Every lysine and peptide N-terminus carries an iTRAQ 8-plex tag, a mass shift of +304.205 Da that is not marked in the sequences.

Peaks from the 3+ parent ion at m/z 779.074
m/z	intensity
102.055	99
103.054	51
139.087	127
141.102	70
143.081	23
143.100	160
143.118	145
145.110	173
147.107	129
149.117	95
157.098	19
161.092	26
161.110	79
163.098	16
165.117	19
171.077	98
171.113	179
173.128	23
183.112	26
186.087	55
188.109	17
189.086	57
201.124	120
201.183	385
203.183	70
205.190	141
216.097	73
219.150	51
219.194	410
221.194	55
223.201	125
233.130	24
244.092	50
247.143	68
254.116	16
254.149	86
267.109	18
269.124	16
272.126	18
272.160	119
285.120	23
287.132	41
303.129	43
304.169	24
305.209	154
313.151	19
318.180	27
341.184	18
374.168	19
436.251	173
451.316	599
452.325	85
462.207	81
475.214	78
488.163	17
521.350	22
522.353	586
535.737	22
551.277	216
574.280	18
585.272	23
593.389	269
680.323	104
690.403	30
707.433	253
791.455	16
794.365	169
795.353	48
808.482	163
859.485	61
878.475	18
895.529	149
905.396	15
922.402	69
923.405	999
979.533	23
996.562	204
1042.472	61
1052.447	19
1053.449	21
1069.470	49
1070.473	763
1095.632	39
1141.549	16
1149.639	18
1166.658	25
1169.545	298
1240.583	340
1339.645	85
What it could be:
  MDENEFVAVTSTNAAK, high
Molecular formula: C86[13C]14H163N25[15N]2O34S | Calculated monoisotopic mass: 2334.1987 Da | Backbone bonds with an ion: 14 of 15 | Precursor neutral mass: 2334.200 Da
Assigned peaks:
ion	m/z
E immonium	102.055
int(AA)	143.081
int(VA-CO)	143.118
int(TS-CO)	161.092
int(TS-H2O)	171.077
int(VA)	171.113
int(VT-CO)	173.128
int(VT-H2O)	183.112
int(NA)	186.087
int(TS)	189.086
int(VT)	201.124
int(TN)	216.097
int(FV-CO)	219.150
int(EN)	244.092
int(FV)	247.143
int(AVT-H2O)	254.149
int(TNA-H2O)	269.124
int(AVT)	272.160
int(STN-H2O)	285.120
int(TNA)	287.132
int(STN)	303.129
cleaved tag	305.209
int(FVA)	318.180
int(STNA)	374.168
b1	436.251
y1	451.316
int(DENE)	488.163
y2	522.353
b2	551.277
y3	593.389
b3	680.323
y4-NH3	690.403
y4	707.433
y5-NH3	791.455
b4	794.365
y5	808.482
y6-NH3	878.475
b5-H2O	905.396
b5	923.405
y7-NH3	979.533
y7	996.562
a6	1042.472
b6-H2O	1052.447
b6-NH3	1053.449
b6	1070.473
y8	1095.632
a7	1141.549
y9-NH3	1149.639
y9	1166.658
b7	1169.545
b8	1240.583
b9	1339.645

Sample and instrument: Sample: Acanthochromis polyacanthus. Experimental condition: material: whole brain; time: juvenile, 5 weeks old; extract: protein, tryptic peptides, SCX fractionated; mixed channels: control and elevated CO2 (short-term, long-term, inter-generational) for sensitive and tolerant parental phenotypes. Proteins were proteolysed with trypsin. The instrument used was Q Exactive HF.